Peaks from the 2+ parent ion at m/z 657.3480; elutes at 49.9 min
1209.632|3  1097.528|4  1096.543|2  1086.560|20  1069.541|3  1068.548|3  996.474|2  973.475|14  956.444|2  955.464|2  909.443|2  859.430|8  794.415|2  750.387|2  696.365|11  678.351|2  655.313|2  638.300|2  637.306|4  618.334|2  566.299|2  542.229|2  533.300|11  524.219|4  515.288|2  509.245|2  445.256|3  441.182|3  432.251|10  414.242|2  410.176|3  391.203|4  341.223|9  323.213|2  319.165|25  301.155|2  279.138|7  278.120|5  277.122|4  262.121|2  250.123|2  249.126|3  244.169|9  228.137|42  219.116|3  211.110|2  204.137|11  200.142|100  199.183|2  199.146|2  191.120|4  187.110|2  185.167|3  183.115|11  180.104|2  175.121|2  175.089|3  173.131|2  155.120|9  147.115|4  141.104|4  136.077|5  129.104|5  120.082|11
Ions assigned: 147.115 [y1 +K]; 204.137 [y2 +G]; 319.165 [y3 +N[Deamidated]]; 432.251 [y4 +I]; 533.300 [y5 +T]; 696.365 [y6 +Y]; 859.430 [y7 +Y]; 973.475 [y8 +N]; 1086.560 [y9 +L]; 228.137 [b2 +NI]; 341.223 [b3 +L]; 618.334 [b5 +NY]; 129.104 [y1-H2O]; 187.110 [y2-NH3]; 301.155 [y3-H2O]; 414.242 [y4-H2O]; 515.288 [y5-H2O]; 678.351 [y6-H2O]; 955.464 [y8-H2O]; 956.444 [y8-NH3]; 1068.548 [y9-H2O]; 1069.541 [y9-NH3]; 211.110 [b2-NH3]; 323.213 [b3-H2O]; 200.142 [a2]; 391.203 [int(LNY)]; 441.182 [int(NYY)]; 542.229 [int(NYYT)]; 136.077 [imm Y]
Matches:
1. NILNYYTIN[Deamidated]GK	99%
Calculated monoisotopic mass: 1312.6663 Da
Error: +11.5 ppm
Intensity explained: 71%
Backbone bonds with an ion: 9 of 10

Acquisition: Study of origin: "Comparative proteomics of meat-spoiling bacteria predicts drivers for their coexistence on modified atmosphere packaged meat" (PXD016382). Sample conditions: material: bacterial cells; medium: meat simulation medium; time: exponential growth phase. Proteins were proteolysed with trypsin. The fragmentation method was HCD, and the measurements were made on Q Exactive HF-X.